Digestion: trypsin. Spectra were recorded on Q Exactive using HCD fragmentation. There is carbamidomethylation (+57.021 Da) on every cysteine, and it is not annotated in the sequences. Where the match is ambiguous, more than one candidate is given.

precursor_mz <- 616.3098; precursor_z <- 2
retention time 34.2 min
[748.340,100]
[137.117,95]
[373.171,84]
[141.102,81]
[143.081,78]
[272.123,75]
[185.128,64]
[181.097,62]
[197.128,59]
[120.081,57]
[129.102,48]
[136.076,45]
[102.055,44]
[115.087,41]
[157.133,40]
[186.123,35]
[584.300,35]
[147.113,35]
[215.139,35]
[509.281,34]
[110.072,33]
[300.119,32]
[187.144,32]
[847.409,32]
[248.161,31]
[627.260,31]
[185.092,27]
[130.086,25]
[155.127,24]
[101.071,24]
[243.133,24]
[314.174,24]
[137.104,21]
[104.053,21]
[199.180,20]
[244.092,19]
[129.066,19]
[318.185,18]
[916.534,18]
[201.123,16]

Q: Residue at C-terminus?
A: Lysine, i.e. K.

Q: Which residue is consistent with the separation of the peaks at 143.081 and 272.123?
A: Taking the difference yields 129.042, in agreement with glutamate (E), residue mass 129.043.

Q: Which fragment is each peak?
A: 155.13: y1 +K(+8) | 748.34: y6 | 847.41: y7 +V | 143.08: b2 +AA | 272.12: b3 +E | 137.12: y1-H2O | 115.09: a2 | 300.12: internal PSD | 102.06: imm E | 104.05: imm M | 136.08: imm Y

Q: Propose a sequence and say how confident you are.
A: AAEIVPSDMYK(+8) (0.99)

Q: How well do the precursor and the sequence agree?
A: The error is +0.4 ppm relative to the theoretical m/z of 616.3096.

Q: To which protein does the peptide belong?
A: DNA ligase 4 (LIG4, P49917), residues 561 to 571.

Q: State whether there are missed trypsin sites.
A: No.

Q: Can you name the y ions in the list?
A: y1, y6 and y7.